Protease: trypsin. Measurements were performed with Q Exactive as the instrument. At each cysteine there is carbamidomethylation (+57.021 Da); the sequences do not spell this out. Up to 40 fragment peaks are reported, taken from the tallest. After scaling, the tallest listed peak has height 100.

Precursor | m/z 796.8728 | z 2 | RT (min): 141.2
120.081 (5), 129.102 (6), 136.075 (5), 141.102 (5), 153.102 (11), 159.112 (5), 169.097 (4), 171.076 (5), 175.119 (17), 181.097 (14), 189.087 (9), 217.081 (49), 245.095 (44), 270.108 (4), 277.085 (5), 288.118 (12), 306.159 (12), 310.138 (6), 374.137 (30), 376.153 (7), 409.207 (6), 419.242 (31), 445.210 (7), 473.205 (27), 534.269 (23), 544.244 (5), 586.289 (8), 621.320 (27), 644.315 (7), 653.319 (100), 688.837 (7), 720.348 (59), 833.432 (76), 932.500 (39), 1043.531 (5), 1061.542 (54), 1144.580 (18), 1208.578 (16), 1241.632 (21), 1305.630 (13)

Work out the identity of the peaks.
internal AP-CO = 141.10, internal AP = 169.10, y1 = 175.12, a2 = 189.09, b2 = 217.08, internal PM[Oxidation] = 245.10, b3-H2O = 270.11, internal M[Oxidation]E = 277.09, b3 = 288.12, y2 = 306.16, internal PM[Oxidation]E = 374.14, internal M[Oxidation]EV = 376.15, y3 = 419.24, internal PM[Oxidation]EV = 473.21, y4 = 534.27, internal PM[Oxidation]EVI = 586.29, y10-CH4SO++ = 621.32, y10-H2O++ = 644.32, y10++ = 653.32, y11++ = 688.84, y5 = 720.35, y6 = 833.43, y7 = 932.50, y8-H2O = 1043.53, y8 = 1061.54, y9-CH4SO = 1144.58, y9 = 1208.58, y10-CH4SO = 1241.63, y10 = 1305.63

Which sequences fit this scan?
  TDAPM[Oxidation]EVIWDIMR (99%)

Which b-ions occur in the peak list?
b2 and b3.

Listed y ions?
y1, y2, y3, y4, y5, y6, y7, y8, y9, y10 and y11.

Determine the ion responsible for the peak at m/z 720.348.
The ion y5 gives the peak at m/z 720.348; it corresponds to the last 5 residues (WDIMR), charge 1+.

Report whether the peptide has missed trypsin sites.
Zero.